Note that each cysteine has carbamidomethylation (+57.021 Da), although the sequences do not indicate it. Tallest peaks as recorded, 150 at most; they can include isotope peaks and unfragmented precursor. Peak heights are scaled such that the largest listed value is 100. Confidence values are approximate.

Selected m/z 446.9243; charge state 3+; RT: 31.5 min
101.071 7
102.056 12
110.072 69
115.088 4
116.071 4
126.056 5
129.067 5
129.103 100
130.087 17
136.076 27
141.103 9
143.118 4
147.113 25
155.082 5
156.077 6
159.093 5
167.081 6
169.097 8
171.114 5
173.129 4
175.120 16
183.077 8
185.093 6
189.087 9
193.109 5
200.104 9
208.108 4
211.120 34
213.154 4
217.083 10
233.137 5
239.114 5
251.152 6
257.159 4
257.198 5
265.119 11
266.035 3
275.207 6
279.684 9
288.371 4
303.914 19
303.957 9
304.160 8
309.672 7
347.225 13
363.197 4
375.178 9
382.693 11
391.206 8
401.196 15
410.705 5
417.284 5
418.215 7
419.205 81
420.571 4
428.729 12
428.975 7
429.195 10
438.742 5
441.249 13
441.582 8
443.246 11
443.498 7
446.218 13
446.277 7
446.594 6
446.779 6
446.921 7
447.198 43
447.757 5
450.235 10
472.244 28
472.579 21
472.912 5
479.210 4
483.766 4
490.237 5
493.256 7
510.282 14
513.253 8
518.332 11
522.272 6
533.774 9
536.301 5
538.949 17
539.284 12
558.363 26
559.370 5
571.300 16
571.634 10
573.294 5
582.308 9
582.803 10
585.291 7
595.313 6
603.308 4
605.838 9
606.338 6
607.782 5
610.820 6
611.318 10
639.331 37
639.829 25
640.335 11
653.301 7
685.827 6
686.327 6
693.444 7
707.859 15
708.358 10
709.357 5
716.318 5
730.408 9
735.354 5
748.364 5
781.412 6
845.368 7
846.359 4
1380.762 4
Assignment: KMLHVGDPSVKK
Confidence in the match: high
Also possible: nothing close
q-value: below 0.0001; Stretches of unproven order: M2-L3, G6-D7, P8-V10
Peak assignments: H immonium at 110.072, y1-H2O at 129.103, y1-NH3 at 130.087, y1 at 147.113, y2-H2O at 257.198, y2 at 275.207, y5++ at 279.684, b7-NH3++ at 382.693, b7++ at 391.206, precursor-NH3+++ at 441.249, precursor-NH3+++ isotope at 441.582, precursor+++ at 446.921, y9++ at 483.766, b4-NH3 at 493.256, b4 at 510.282, y5 at 558.363, y5 isotope at 559.370, y11++ at 605.838, y11++ isotope at 606.338, y7 at 730.408, b7 at 781.412

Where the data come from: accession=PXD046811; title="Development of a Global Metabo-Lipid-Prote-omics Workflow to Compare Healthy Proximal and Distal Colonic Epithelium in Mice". The sample under study is from Mus musculus. The proteins were cleaved with trypsin. The measurements used Q Exactive HF-X as the mass spectrometer and HCD for fragmentation.